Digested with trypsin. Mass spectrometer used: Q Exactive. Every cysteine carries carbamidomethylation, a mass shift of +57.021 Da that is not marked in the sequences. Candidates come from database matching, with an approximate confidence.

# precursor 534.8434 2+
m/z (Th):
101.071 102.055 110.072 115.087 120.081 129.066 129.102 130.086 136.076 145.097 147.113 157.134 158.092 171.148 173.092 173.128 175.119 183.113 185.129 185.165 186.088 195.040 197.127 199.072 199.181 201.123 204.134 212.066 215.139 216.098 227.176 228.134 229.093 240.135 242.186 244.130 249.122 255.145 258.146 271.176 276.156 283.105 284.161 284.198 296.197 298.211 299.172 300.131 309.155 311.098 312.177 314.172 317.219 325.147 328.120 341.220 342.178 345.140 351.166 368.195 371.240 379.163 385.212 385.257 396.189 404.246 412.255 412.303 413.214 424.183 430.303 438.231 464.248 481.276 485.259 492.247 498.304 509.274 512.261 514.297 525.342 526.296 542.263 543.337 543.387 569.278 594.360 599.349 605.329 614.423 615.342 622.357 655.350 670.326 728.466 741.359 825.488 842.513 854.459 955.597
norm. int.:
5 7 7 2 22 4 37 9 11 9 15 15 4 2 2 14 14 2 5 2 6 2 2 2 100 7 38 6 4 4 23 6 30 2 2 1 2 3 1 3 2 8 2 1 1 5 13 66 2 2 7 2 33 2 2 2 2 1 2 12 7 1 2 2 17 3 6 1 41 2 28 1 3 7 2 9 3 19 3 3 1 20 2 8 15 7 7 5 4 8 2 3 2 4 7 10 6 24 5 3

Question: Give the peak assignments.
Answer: y(1) (147.113); y(2) (204.134); y(3) (317.219); y(4) (430.303); y(5) (543.387); y(6) (614.423); y(7) (728.466); y(8) (842.513); y(9) (955.597); b(2) (227.176); b(3) (341.220); b(5) (526.296); y(1)-H2O (129.102); y(1)-NH3 (130.086); y(8)-NH3 (825.488); b(4)-NH3 (438.231); b(5)-NH3 (509.274); b(6)-NH3 (622.357); a(2) (199.181); a(5) (498.304); internal-LLG (284.198); internal-ALL (298.211); internal-NAL (299.172); internal-NNA (300.131); internal-INN (342.178); internal-NALL (412.255); internal-INNA (413.214)

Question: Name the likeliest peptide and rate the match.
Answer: IINNALLLGK
ID confidence: 99%